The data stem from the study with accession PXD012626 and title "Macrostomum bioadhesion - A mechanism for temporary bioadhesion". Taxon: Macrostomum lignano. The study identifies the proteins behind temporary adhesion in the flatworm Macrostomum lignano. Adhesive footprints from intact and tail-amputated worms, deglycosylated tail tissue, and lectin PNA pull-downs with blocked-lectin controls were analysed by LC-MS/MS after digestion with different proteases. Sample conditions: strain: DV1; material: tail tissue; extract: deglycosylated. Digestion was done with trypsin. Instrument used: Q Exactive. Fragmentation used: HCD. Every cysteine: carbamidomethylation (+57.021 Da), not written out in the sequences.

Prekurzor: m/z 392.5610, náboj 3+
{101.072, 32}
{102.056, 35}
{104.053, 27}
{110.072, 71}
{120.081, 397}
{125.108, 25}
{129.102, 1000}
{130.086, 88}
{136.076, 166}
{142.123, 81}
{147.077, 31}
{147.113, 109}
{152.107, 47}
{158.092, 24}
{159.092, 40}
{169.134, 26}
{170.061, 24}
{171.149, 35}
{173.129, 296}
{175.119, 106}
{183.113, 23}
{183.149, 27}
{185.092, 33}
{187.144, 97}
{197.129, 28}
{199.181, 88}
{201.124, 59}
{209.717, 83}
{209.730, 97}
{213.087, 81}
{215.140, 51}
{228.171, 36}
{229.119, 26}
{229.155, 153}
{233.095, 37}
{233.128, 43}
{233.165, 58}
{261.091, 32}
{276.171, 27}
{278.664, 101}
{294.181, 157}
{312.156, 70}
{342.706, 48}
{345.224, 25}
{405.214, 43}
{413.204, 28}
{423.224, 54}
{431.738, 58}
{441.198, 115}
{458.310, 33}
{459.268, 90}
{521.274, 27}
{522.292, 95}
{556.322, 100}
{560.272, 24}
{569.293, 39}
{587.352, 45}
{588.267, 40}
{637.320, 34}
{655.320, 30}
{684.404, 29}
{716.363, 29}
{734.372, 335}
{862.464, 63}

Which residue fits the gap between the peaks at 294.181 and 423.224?
Measured gap 129.043 versus residue mass 129.043: a match to glutamate (E).

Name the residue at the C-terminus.
Lysine (K).

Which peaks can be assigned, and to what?
147.11 y1 +K
294.18 y2 +F
423.22 y3 +E
522.29 y4 +V
637.32 y5 +D
734.37 y6 +P
862.46 y7 +K
431.74 y7^2
215.14 b2 +LT
129.10 y1-H2O
130.09 y1-NH3
276.17 y2-H2O
405.21 y3-H2O
716.36 y6-H2O
197.13 b2-H2O
187.14 a2
312.16 internal PDV
441.20 internal PDVE
588.27 internal PDVEF
102.06 immonium E
120.08 immonium F

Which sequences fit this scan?
LTVKPDVEFK (0.99)

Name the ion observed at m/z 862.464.
The peak at m/z 862.464 is assigned to y7, which represents the last 7 residues (KPDVEFK), charge 1+.

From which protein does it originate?
non-specific serine/threonine protein kinase (A0A1I8G1T6), residues 397 to 406; the same sequence is also encoded elsewhere (other genes: 4).

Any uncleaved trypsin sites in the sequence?
None present.

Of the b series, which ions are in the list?
b2.